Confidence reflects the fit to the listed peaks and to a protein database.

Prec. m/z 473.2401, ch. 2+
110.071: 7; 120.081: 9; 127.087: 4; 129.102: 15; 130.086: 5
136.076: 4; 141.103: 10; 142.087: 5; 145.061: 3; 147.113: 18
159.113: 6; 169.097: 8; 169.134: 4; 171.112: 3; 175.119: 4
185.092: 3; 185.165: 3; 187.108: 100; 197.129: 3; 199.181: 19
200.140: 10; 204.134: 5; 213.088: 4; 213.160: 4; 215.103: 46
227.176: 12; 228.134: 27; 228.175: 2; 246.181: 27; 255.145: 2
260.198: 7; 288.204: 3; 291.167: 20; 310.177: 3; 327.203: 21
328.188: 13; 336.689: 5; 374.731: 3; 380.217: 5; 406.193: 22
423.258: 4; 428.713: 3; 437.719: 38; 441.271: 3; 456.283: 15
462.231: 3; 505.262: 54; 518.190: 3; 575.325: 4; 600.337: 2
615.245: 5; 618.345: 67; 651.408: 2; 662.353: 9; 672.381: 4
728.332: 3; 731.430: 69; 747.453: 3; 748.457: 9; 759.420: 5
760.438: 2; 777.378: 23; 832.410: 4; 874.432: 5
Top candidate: APDSWEIK [confident, 99%]
PTMs: none
Error: +5.6 ppm
Explained intensity: 18%
Cleavages seen: 6 of 7
Observed mass: 944.466 Da
Stretches of unproven order: W5-E6
Ions assigned: y1-H2O+ (129.102) | y1-NH3+ (130.086) | a2+ (141.103) | y1+ (147.113) | b2+ (169.097) | y2+ (260.198) | y7-H2O++ (428.713) | y7++ (437.719) | y4+ (575.325) | y5+ (662.353) | y6+ (777.378) | y7+ (874.432)
Probable second peptide in the scan: DVIIVDSGK [z=2] - y2+ (204.134) | b2+ (215.103) | y3+ (291.167) | b3+ (328.188) | y4+ (406.193) | b4+ (441.271) | y5+ (505.262) | y6+ (618.345) | y7+ (731.430)

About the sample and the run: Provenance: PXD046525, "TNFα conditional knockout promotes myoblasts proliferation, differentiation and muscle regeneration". Species: Mus musculus. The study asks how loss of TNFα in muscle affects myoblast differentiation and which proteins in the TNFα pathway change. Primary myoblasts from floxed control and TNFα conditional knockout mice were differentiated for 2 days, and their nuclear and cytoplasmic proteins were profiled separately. Peptides were produced with trypsin as the protease. Peptides were fragmented with HCD and the spectra were recorded on Orbitrap Exploris 480.